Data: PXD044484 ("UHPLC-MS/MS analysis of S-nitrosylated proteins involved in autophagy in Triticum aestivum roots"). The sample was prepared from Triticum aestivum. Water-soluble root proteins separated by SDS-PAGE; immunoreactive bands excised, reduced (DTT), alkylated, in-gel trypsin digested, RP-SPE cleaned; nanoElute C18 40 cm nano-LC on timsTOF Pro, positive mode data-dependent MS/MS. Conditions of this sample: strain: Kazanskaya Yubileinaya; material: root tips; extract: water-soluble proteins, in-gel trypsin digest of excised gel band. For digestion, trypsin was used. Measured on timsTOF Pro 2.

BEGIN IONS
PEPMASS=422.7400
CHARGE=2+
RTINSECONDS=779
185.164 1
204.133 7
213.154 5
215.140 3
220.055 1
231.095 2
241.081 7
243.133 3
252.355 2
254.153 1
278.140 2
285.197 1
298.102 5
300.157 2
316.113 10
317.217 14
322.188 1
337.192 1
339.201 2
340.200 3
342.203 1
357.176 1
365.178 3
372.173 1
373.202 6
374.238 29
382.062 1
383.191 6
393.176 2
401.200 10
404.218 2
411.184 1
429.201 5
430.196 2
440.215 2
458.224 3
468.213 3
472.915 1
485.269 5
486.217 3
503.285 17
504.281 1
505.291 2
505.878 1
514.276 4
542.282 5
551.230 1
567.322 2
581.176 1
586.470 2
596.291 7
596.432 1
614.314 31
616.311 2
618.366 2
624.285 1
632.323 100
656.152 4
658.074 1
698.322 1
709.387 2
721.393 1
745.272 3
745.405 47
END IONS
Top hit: VIEEGLGK (high, 99%)
Calculated mass: 843.4702 Da
Precursor mass error: -5.6 ppm
Intensity explained: 70%
Bonds covered: 6 of 7
Observed mass: 843.465 Da
Identified fragments: 185.164 a2, 204.133 y2, 215.140 internal IE-CO, 243.133 internal IE, 298.102 internal EEG-H2O, 316.113 internal EEG, 317.217 y3, 342.203 b3, 357.176 internal EGLG, 372.173 internal IEE, 373.202 y7²⁺, 374.238 y4, 485.269 y5-H2O, 503.285 y5, 614.314 y6-H2O, 632.323 y6, 745.405 y7